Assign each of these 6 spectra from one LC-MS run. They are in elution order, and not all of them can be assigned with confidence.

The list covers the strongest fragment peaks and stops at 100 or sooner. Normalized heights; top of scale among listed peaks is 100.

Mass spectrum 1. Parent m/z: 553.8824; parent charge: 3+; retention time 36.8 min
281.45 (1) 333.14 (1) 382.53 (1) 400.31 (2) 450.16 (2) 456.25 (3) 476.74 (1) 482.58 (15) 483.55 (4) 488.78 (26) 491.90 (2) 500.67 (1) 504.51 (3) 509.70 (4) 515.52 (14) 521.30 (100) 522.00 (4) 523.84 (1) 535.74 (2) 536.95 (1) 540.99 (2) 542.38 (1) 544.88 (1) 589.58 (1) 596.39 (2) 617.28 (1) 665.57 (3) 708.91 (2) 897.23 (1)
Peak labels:
482.58 → y4
596.39 → y5 +N
665.57 → y6-H3PO4
540.99 → b9-H3PO4 2+
521.30 → prec-H3PO4 3+
483.55 → y4 iso1
Assignment: SS(+79.97)PQHS(+79.97)LS(+79.97)NPLPR
Probability correct: 25%
Other contenders: S(+79.97)S(+79.97)PQHSLS(+79.97)NPLPR (25%); S(+79.97)SPQHS(+79.97)LS(+79.97)NPLPR (10%); something else (40%)
The site of the modification is ambiguous.
Neutral mass: 1658.625 Da

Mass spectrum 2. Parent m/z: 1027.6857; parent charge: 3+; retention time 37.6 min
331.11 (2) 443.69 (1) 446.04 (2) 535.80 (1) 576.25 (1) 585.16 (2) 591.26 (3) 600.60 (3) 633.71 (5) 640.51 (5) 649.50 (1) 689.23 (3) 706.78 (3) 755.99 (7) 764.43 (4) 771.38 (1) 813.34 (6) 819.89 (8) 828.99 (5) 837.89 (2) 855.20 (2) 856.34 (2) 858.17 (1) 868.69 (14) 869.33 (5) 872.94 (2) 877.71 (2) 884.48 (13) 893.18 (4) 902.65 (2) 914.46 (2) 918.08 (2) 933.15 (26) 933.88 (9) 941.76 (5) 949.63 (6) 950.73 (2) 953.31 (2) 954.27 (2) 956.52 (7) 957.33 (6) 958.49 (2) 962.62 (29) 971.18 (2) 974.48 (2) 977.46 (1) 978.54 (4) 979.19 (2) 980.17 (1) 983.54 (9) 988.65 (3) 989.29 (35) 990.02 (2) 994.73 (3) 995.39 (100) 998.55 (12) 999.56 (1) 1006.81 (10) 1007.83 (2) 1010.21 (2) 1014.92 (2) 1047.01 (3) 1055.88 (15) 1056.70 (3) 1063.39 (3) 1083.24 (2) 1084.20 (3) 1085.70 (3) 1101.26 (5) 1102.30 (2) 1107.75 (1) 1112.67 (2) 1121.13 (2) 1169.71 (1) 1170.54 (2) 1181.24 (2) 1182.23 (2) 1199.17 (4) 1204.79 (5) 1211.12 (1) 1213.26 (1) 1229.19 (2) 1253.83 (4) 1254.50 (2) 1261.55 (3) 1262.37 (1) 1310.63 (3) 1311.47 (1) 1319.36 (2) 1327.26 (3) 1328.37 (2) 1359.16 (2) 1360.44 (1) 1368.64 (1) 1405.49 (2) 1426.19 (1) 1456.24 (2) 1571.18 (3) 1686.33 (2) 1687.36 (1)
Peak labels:
813.34 → y12 2+
877.71 → y13 2+ +E
941.76 → y14 2+ +Q
998.55 → y15 2+ +I
1055.88 → y16 2+ +D
1112.67 → y17 2+ +I
971.18 → b9
706.78 → y11-H3PO4 2+
764.43 → y12-H3PO4 2+
828.99 → y13-H3PO4 2+
949.63 → y15-H3PO4 2+
989.29 → y15-H2O 2+
1006.81 → y16-H3PO4 2+
1063.39 → y17-H3PO4 2+
1121.13 → y18-H3PO4 2+
953.31 → b9-H2O
933.15 → y14-H2O 2+ or y14-NH3 2+
995.39 → prec-H3PO4 3+
Assignment: SGSNDDS(+79.97)DIDIQEDDES(+79.97)DS(+79.97)ELEDRR
Probability correct: 80%
Other contenders: S(+79.97)GSNDDSDIDIQEDDES(+79.97)DS(+79.97)ELEDRR (10%); SGS(+79.97)NDDSDIDIQEDDES(+79.97)DS(+79.97)ELEDRR (10%)
The site of the modification is ambiguous.
Source protein: Clusterin-associated protein 1 (Cluap1, Q8R3P7)
Neutral mass: 3080.035 Da

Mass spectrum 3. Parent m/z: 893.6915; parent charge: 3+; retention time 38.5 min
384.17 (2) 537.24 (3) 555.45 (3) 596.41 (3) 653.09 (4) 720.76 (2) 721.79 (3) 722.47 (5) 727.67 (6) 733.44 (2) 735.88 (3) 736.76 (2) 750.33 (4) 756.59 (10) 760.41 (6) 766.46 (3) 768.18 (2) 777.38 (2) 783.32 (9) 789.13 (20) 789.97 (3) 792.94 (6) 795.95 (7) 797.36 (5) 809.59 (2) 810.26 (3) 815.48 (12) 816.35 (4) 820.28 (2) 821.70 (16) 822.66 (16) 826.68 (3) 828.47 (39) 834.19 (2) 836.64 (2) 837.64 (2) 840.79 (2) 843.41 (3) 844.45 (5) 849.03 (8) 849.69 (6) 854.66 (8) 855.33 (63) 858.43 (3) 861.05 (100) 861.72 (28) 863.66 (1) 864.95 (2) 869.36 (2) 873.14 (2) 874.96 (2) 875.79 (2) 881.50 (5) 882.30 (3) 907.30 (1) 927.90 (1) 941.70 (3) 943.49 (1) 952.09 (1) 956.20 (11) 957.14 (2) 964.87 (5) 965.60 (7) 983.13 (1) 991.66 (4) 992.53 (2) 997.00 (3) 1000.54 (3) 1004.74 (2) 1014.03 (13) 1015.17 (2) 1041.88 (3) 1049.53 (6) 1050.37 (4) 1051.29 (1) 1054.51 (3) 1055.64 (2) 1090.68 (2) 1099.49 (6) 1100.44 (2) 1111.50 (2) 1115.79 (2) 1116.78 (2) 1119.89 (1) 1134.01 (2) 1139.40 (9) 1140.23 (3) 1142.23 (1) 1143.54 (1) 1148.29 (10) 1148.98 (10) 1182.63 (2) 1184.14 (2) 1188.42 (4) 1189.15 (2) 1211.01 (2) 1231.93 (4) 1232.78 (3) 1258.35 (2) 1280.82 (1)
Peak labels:
797.36 → y7
815.48 → y14 2+
873.14 → y15 2+ +D
956.20 → y16 2+ +S(+79.97)
1014.03 → y17 2+ +D
1049.53 → y18 2+ +A
1148.98 → y20 2+ +PT
821.70 → y21 3+ +S(+79.97)
768.18 → b7
1000.54 → y18-H3PO4 2+
1139.40 → y20-H2O 2+
789.13 → y21-H3PO4 3+
828.47 → b15-H3PO4 2+
861.05 → prec-H3PO4 3+
Assignment: SES(+79.97)PTADS(+79.97)DASS(+79.97)LHEQPQQIAIK
Probability correct: 50%
Other contenders: SES(+79.97)PTADS(+79.97)DAS(+79.97)SLHEQPQQIAIK (30%); S(+79.97)ESPTADS(+79.97)DASS(+79.97)LHEQPQQIAIK (5%)
The site of the modification is ambiguous.
Source protein: Microfibrillar-associated protein 3-like (Mfap3l, Q9D3X9)
Neutral mass: 2678.053 Da

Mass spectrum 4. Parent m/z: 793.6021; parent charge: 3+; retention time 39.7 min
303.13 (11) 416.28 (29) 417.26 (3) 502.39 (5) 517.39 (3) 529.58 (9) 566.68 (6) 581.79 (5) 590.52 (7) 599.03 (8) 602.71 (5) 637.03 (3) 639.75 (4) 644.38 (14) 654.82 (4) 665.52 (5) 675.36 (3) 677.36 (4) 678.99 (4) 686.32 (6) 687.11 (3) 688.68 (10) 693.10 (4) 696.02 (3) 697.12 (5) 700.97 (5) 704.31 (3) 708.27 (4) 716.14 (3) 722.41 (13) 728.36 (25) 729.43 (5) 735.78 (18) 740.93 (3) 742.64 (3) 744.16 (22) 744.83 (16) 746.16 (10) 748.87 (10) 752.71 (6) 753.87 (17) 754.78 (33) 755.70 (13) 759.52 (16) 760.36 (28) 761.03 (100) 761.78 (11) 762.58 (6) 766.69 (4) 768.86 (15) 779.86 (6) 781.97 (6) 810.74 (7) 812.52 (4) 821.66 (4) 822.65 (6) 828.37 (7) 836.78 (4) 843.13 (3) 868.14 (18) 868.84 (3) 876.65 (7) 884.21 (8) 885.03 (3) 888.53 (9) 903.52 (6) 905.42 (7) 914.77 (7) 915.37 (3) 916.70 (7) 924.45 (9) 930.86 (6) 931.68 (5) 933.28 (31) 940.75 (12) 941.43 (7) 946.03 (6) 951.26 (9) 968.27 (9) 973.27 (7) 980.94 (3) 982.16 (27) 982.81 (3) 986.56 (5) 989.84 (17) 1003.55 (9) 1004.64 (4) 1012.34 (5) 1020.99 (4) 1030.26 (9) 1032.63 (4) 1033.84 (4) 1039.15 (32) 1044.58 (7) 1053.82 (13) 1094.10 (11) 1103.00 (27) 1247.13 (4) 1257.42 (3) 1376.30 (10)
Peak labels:
303.13 → y2 +QR
416.28 → y3 +L
529.58 → y4 +L
644.38 → y5 +D
759.52 → y6 +D
888.53 → y7 +E
1003.55 → y8 +D
836.78 → y13 2+
951.26 → b7
1376.30 → b10 +S(+79.97)EE
688.68 → b10 2+
746.16 → b11 2+ +D
810.74 → b12 2+ +E
868.14 → b13 2+ +D
982.16 → b15 2+ +DL
1039.15 → b16 2+ +L
1012.34 → y16-H3PO4 2+
639.75 → b10-H3PO4 2+
697.12 → b11-H3PO4 2+
989.84 → b16-H3PO4 2+
1053.82 → b17-H3PO4 2+
1094.10 → b17-H2O 2+
933.28 → b15-H3PO4 2+ or b7-H2O
1103.00 → b17 2+ or y17-H2O 2+
761.03 → prec-H3PO4 3+
417.26 → y3 iso1
1004.64 → y8 iso1
Assignment: RTS(+79.97)S(+79.97)DDES(+79.97)EEDEDDLLQR
Probability correct: 55%
Other contenders: RT(+79.97)S(+79.97)SDDES(+79.97)EEDEDDLLQR (20%); RT(+79.97)SS(+79.97)DDES(+79.97)EEDEDDLLQR (15%)
The site of the modification is ambiguous.
Source protein: U3 small nucleolar RNA-associated protein 18 homolog (Utp18, Q5SSI6)
Neutral mass: 2377.784 Da

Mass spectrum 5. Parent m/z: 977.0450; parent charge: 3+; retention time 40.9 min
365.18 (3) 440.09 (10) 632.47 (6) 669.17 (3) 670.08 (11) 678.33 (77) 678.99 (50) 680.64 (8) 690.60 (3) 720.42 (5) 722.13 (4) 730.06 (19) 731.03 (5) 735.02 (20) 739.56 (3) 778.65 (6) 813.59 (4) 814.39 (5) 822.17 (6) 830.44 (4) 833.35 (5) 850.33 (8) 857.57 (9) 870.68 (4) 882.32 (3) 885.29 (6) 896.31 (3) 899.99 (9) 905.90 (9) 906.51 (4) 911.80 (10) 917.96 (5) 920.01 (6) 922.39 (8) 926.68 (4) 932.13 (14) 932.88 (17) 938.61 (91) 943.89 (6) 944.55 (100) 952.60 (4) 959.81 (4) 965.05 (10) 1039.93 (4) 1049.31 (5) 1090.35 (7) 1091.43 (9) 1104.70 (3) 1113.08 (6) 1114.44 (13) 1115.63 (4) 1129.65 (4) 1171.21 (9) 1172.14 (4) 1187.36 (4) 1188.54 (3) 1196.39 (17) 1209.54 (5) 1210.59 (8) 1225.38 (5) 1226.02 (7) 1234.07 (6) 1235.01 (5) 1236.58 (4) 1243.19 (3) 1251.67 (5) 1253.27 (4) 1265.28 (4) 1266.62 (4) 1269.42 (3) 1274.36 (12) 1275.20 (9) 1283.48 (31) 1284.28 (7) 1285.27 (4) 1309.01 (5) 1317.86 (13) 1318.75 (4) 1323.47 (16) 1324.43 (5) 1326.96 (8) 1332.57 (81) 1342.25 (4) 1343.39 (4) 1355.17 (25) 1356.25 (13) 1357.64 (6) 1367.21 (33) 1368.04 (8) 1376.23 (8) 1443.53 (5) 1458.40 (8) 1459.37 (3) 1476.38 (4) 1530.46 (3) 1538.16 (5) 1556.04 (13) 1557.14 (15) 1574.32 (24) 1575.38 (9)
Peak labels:
1114.44 → y10
1171.21 → y11 +G
1355.17 → y13 +PS
678.33 → y13 2+
857.57 → y17 2+
922.39 → y18 2+ +E
1196.39 → y22 2+
680.64 → b11 2+
1574.32 → b13 +TL
1332.57 → b24 2+
1376.23 → b25 2+ +S
440.09 → b4-H3PO4
822.17 → b7-H3PO4
1342.25 → b11-H2O
1476.38 → b13-H3PO4
1234.07 → b23-H3PO4 2+
1323.47 → b24-H2O 2+
1326.96 → b25-H3PO4 2+
735.02 → y14 2+ or b6-H3PO4
1274.36 → b23-NH3 2+ or b23-H2O 2+
1283.48 → b24-H3PO4 2+ or b23 2+
944.55 → prec-H3PO4 3+
1115.63 → y10 iso1
1172.14 → y11 iso1
1356.25 → y13 iso1
1575.38 → b13 iso1
Assignment: S(+79.97)RTLS(+79.97)QSS(+79.97)ESGTLPSGPPGHTMEVSC(+57.02)
Probability correct: 15%
Other contenders: SRTLS(+79.97)QS(+79.97)S(+79.97)ESGTLPSGPPGHTMEVSC(+57.02) (10%); S(+79.97)RTLSQS(+79.97)S(+79.97)ESGTLPSGPPGHTMEVSC(+57.02) (10%); S(+79.97)RTLS(+79.97)QS(+79.97)SESGTLPSGPPGHTMEVSC(+57.02) (10%); something else (55%)
The site of the modification is ambiguous.
Neutral mass: 2928.113 Da

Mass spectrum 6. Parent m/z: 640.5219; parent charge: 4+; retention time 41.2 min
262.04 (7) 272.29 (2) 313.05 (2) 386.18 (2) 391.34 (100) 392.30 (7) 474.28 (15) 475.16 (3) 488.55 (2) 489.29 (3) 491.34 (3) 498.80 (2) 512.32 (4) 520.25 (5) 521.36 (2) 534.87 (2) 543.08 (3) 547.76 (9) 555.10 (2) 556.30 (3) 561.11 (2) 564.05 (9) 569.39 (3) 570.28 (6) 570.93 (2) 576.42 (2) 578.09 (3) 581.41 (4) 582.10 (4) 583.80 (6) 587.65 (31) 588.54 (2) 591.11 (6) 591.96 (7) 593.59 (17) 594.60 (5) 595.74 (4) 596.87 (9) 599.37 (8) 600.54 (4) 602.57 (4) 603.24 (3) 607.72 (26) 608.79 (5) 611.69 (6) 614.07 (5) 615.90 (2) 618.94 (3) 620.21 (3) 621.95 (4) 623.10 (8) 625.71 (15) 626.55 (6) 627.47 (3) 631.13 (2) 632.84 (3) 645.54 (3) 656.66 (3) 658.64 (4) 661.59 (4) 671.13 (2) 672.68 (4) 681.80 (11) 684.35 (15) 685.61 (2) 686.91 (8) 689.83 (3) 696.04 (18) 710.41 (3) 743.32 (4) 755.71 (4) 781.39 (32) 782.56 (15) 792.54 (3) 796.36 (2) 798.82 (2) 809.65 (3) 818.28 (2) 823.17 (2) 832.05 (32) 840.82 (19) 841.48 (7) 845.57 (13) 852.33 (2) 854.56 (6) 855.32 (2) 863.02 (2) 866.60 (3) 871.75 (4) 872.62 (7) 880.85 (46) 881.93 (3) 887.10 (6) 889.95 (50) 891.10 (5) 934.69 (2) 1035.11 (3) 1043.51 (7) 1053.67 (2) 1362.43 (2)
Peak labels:
262.04 → y2 +SR
474.28 → y4 +PD
781.39 → y7 +PPI
391.34 → y7 2+
599.37 → y12 2+
596.87 → b10 2+
1362.43 → b12 +GL
681.80 → b12 2+
710.41 → b13 2+ +G
889.95 → b17 2+
313.05 → b3-H3PO4
671.13 → b5-H2O
512.32 → b9-H3PO4 2+
547.76 → b10-H3PO4 2+
632.84 → b12-H3PO4 2+
845.57 → b16-H2O 2+
840.82 → b17-H3PO4 2+
880.85 → b17-H2O 2+
587.65 → y5 or b10-H2O 2+
684.35 → y6 or y14 2+
475.16 → y4 iso1
782.56 → y7 iso1
Assignment: SRS(+79.97)PT(+79.97)PPS(+79.97)AAGLGSNSAPPIPDSR
Probability correct: 65%
Other contenders: S(+79.97)RS(+79.97)PT(+79.97)PPSAAGLGSNSAPPIPDSR (15%); S(+79.97)RSPT(+79.97)PPS(+79.97)AAGLGSNSAPPIPDSR (10%); S(+79.97)RS(+79.97)PTPPS(+79.97)AAGLGSNSAPPIPDSR (5%)
The site of the modification is ambiguous.
Source protein: Calcium homeostasis endoplasmic reticulum protein (Cherp, Q8CGZ0)
Neutral mass: 2558.058 Da

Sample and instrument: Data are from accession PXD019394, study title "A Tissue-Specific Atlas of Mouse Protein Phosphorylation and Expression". Source species: Mus musculus. Recorded for this sample: run type: fraction series; material: testis; extract: phosphopeptides, SCX-IMAC enrichment; fraction: 2. Digestion enzyme: trypsin. The mass spectrometer used was LTQ Orbitrap, with CID as the fragmentation method. The fragment scans are low resolution (about ±0.5 m/z).